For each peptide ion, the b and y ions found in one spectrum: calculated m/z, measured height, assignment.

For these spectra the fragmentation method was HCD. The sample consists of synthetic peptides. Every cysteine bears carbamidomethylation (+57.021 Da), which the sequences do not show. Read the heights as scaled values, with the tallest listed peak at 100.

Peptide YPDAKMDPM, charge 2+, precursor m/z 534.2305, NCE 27
- 150.058 | 12 = y(1)+
- 247.111 | 32 = y(2)+
- 261.123 | 7 = b(2)+
- 362.138 | 2 = y(3)+
- 376.150 | 2 = b(3)+
- 411.179 | 1 = b(7)++
- 447.187 | 1 = b(4)+
- 452.699 | 100 = y(8)++
- 459.705 | 4 = b(8)++
- 621.273 | 3 = y(5)+
- 692.311 | 7 = y(6)+
- 706.323 | 2 = b(6)+
- 807.338 | 24 = y(7)+
- 821.350 | 20 = b(7)+
- 904.390 | 22 = y(8)+

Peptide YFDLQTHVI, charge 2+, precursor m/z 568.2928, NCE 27
- 132.102 | 3 = y(1)+
- 231.170 | 3 = y(2)+
- 311.139 | 28 = b(2)+
- 355.713 | 1 = y(6)++
- 368.229 | 14 = y(3)+
- 426.166 | 30 = b(3)+
- 453.211 | 4 = b(7)++
- 469.277 | 16 = y(4)+
- 486.761 | 3 = y(8)++
- 502.745 | 2 = b(8)++
- 539.250 | 2 = b(4)+
- 597.336 | 15 = y(5)+
- 710.420 | 20 = y(6)+
- 768.356 | 1 = b(6)+
- 825.446 | 100 = y(7)+
- 905.415 | 4 = b(7)+
- 972.515 | 32 = y(8)+
- 1004.484 | 1 = b(8)+

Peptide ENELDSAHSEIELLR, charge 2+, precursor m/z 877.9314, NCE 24
- 175.119 | 25 = y(1)+
- 244.093 | 11 = b(2)+
- 288.203 | 11 = y(2)+
- 373.135 | 29 = b(3)+
- 401.287 | 20 = y(3)+
- 530.330 | 16 = y(4)+
- 577.812 | 15 = y(10)++
- 601.246 | 23 = b(5)+
- 635.325 | 16 = y(11)++
- 643.414 | 17 = y(5)+
- 691.867 | 35 = y(12)++
- 756.389 | 31 = y(13)++
- 772.456 | 11 = y(6)+
- 813.410 | 22 = y(14)++
- 859.488 | 62 = y(7)+
- 896.374 | 32 = b(8)+
- 983.406 | 10 = b(9)+
- 996.547 | 100 = y(8)+
- 1067.584 | 32 = y(9)+
- 1154.616 | 59 = y(10)+
- 1225.533 | 7 = b(11)+
- 1269.643 | 42 = y(11)+
- 1354.576 | 16 = b(12)+
- 1511.770 | 8 = y(13)+
- 1580.744 | 17 = b(14)+

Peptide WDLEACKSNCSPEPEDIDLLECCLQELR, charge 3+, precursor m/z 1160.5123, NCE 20
- 175.119 | 31 = y(1)+
- 288.203 | 22 = y(2)+
- 302.114 | 17 = b(2)+
- 415.198 | 11 = b(3)+
- 417.246 | 33 = y(3)+
- 544.240 | 16 = b(4)+
- 545.304 | 27 = y(4)+
- 554.250 | 3 = y(8)++
- 610.792 | 2 = y(9)++
- 615.277 | 10 = b(5)+
- 658.388 | 15 = y(5)+
- 667.334 | 3 = y(10)++
- 676.274 | 3 = b(11)++
- 724.847 | 2 = y(11)++
- 775.308 | 13 = b(6)+
- 789.322 | 25 = b(13)++
- 818.419 | 22 = y(6)+
- 902.369 | 9 = b(15)++
- 951.950 | 100 = y(15)++
- 959.883 | 25 = b(16)++
- 978.450 | 63 = y(7)+
- 990.435 | 6 = b(8)+
- 1016.425 | 24 = b(17)++
- 1064.998 | 42 = y(17)++
- 1073.938 | 22 = b(18)++
- 1104.478 | 8 = b(9)+
- 1107.492 | 92 = y(8)+
- 1108.514 | 78 = y(18)++
- 1130.480 | 32 = b(19)++
- 1187.022 | 25 = b(20)++
- 1188.529 | 22 = y(19)++
- 1220.576 | 50 = y(9)+
- 1245.551 | 3 = y(20)++
- 1251.544 | 15 = b(21)++
- 1264.509 | 17 = b(10)+
- 1289.067 | 2 = y(21)++
- 1333.660 | 19 = y(10)+
- 1351.541 | 29 = b(11)+
- 1353.114 | 4 = y(22)++
- 1433.130 | 5 = y(23)++
- 1448.687 | 36 = y(11)+
- 1468.648 | 15 = y(24)++
- 1532.146 | 3 = b(25)++
- 1533.170 | 14 = y(25)++
- 1561.771 | 8 = y(12)+
- 1577.636 | 36 = b(13)+
- 1589.712 | 3 = y(26)++
- 1647.225 | 3 = y(27)++
- 1676.798 | 7 = y(13)+
- 1902.894 | 8 = y(15)+

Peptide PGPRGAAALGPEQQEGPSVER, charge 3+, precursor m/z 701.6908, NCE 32
- 155.081 | 14 = b(2)+
- 175.119 | 22 = y(1)+
- 294.161 | 4 = y(5)++
- 304.162 | 15 = y(2)+
- 339.688 | 11 = b(8)++
- 396.230 | 4 = b(9)++
- 403.230 | 4 = y(3)+
- 424.741 | 10 = b(10)++
- 473.267 | 6 = b(11)++
- 490.262 | 7 = y(4)+
- 537.788 | 14 = b(12)++
- 587.315 | 29 = y(5)+
- 601.817 | 9 = b(13)++
- 607.331 | 9 = b(7)+
- 628.299 | 26 = y(11)++
- 644.336 | 94 = y(6)+
- 656.810 | 7 = y(12)++
- 665.847 | 14 = b(14)++
- 678.368 | 47 = b(8)+
- 730.368 | 4 = b(15)++
- 758.879 | 3 = b(16)++
- 773.379 | 59 = y(7)+
- 791.452 | 60 = b(9)+
- 848.474 | 100 = b(10)+
- 901.437 | 44 = y(8)+
- 1029.496 | 28 = y(9)+
- 1074.569 | 22 = b(12)+
- 1158.539 | 10 = y(10)+
- 1202.628 | 7 = b(13)+
- 1255.591 | 8 = y(11)+
- 1312.613 | 8 = y(12)+

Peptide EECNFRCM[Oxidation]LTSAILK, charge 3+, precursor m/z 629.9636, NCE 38
- 147.113 | 100 = y(1)+
- 187.144 | 6 = y(3)++
- 259.092 | 15 = b(2)+
- 260.197 | 81 = y(2)+
- 373.281 | 19 = y(3)+
- 419.123 | 3 = b(3)+
- 444.318 | 8 = y(4)+
- 531.350 | 25 = y(5)+
- 604.828 | 9 = y(10)++
- 632.398 | 36 = y(6)+
- 678.362 | 13 = y(11)++
- 735.384 | 7 = y(12)++
- 745.482 | 10 = y(7)+
- 815.399 | 5 = y(13)++
- 996.366 | 3 = b(7)+

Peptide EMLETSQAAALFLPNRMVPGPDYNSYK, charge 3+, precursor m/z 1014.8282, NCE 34
- 147.113 | 41 = y(1)+
- 256.129 | 5 = y(4)++
- 261.090 | 95 = b(2)+
- 310.176 | 30 = y(2)+
- 374.174 | 29 = b(3)+
- 397.208 | 33 = y(3)+
- 503.217 | 15 = b(4)+
- 511.251 | 25 = y(4)+
- 674.314 | 34 = y(5)+
- 819.391 | 15 = y(14)++
- 886.394 | 11 = y(7)+
- 943.416 | 14 = y(8)+
- 1040.468 | 100 = y(9)+
- 1112.565 | 15 = y(20)++
- 1127.572 | 11 = b(21)++
- 1270.634 | 9 = y(23)++
- 1637.774 | 31 = y(14)+

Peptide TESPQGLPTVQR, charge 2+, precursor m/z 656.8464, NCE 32
- 175.119 | 5 = y(1)+
- 231.098 | 22 = b(2)+
- 303.178 | 5 = y(2)+
- 318.130 | 7 = b(3)+
- 402.246 | 2 = y(3)+
- 415.182 | 1 = b(4)+
- 449.759 | 3 = y(8)++
- 498.285 | 52 = y(9)++
- 503.294 | 3 = y(4)+
- 541.801 | 10 = y(10)++
- 543.241 | 1 = b(5)+
- 600.346 | 100 = y(5)+
- 770.452 | 49 = y(7)+
- 898.510 | 13 = y(8)+
- 995.563 | 24 = y(9)+
- 1082.595 | 12 = y(10)+

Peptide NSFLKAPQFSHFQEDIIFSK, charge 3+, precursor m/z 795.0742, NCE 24
- 147.113 | 12 = y(1)+
- 202.082 | 22 = b(2)+
- 234.145 | 43 = y(2)+
- 349.151 | 79 = b(3)+
- 381.213 | 51 = y(3)+
- 462.235 | 32 = b(4)+
- 494.297 | 10 = y(4)+
- 590.330 | 6 = b(5)+
- 607.381 | 17 = y(5)+
- 629.322 | 29 = b(11)++
- 632.322 | 19 = y(10)++
- 661.367 | 32 = b(6)+
- 675.838 | 14 = y(11)++
- 702.857 | 18 = b(12)++
- 749.372 | 13 = y(12)++
- 766.886 | 33 = b(13)++
- 831.407 | 8 = b(14)++
- 851.451 | 9 = y(7)+
- 861.928 | 100 = y(14)++
- 888.921 | 39 = b(15)++
- 897.446 | 94 = y(15)++
- 945.463 | 37 = b(16)++
- 961.494 | 69 = y(16)++
- 979.509 | 24 = y(8)+
- 1002.005 | 38 = b(17)++
- 1018.036 | 40 = y(17)++
- 1033.547 | 8 = b(9)+
- 1075.539 | 25 = b(18)++
- 1091.570 | 10 = y(18)++
- 1119.055 | 12 = b(19)++
- 1120.579 | 16 = b(10)+
- 1126.578 | 27 = y(9)+
- 1263.637 | 10 = y(10)+

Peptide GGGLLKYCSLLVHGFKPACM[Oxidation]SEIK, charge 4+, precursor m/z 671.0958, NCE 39
- 115.050 | 10 = b(2)+
- 147.113 | 100 = y(1)+
- 172.072 | 18 = b(3)+
- 260.197 | 53 = y(2)+
- 285.156 | 50 = b(4)+
- 312.157 | 5 = y(5)++
- 398.240 | 21 = b(5)+
- 474.229 | 20 = y(12)+++
- 476.271 | 7 = y(4)+
- 526.335 | 10 = b(6)+
- 689.398 | 20 = b(7)+
- 710.839 | 11 = y(12)++
- 719.349 | 18 = y(18)+++
- 728.392 | 9 = b(14)++
- 783.338 | 5 = y(6)+
- 849.429 | 12 = b(8)+
- 854.375 | 6 = y(7)+
- 914.501 | 8 = b(17)++
- 936.461 | 31 = b(9)+
- 951.427 | 34 = y(8)+
- 1049.545 | 16 = b(10)+
- 1078.521 | 6 = y(18)++
- 1079.522 | 9 = y(9)+
- 1162.629 | 11 = b(11)+
- 1211.589 | 5 = b(22)++
- 1283.612 | 9 = y(11)+

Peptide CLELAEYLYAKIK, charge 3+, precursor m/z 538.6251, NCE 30
- 147.113 | 12 = y(1)+
- 260.197 | 9 = y(2)+
- 274.122 | 20 = b(2)+
- 311.700 | 10 = y(5)++
- 368.242 | 10 = y(6)++
- 388.292 | 11 = y(3)+
- 403.165 | 24 = b(3)+
- 449.773 | 12 = y(7)++
- 459.329 | 39 = y(4)+
- 514.295 | 3 = y(8)++
- 516.249 | 16 = b(4)+
- 549.813 | 17 = y(9)++
- 587.286 | 14 = b(5)+
- 606.355 | 13 = y(10)++
- 622.392 | 100 = y(5)+
- 670.877 | 28 = y(11)++
- 716.328 | 34 = b(6)+
- 727.419 | 7 = y(12)++
- 735.476 | 40 = y(6)+
- 879.392 | 14 = b(7)+
- 898.540 | 26 = y(7)+
- 992.476 | 2 = b(8)+
- 1027.582 | 10 = y(8)+
- 1098.619 | 10 = y(9)+

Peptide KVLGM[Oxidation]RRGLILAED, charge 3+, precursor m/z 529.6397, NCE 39
- 134.045 | 100 = y(1)+
- 228.171 | 3 = b(2)+
- 263.087 | 6 = y(2)+
- 514.313 | 8 = b(9)++
- 570.855 | 23 = b(10)++
- 627.397 | 27 = b(11)++
- 662.916 | 18 = b(12)++
- 680.374 | 11 = y(12)++
- 727.437 | 6 = b(13)++
- 729.909 | 4 = y(13)++
- 730.398 | 6 = y(7)+

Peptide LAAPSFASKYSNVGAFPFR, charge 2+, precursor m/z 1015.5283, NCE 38
- 175.119 | 28 = y(1)+
- 185.128 | 57 = b(2)+
- 256.166 | 10 = b(3)+
- 419.240 | 35 = y(3)+
- 566.309 | 16 = y(4)+
- 587.319 | 4 = b(6)+
- 637.346 | 9 = y(5)+
- 694.367 | 39 = y(6)+
- 793.436 | 18 = y(7)+
- 839.423 | 3 = y(15)++
- 887.949 | 10 = y(16)++
- 907.478 | 22 = y(8)+
- 994.510 | 69 = y(9)+
- 1157.574 | 100 = y(10)+
- 1285.669 | 36 = y(11)+
- 1372.701 | 73 = y(12)+
- 1443.738 | 50 = y(13)+
- 1590.806 | 11 = y(14)+
- 1677.838 | 21 = y(15)+
- 1774.891 | 14 = y(16)+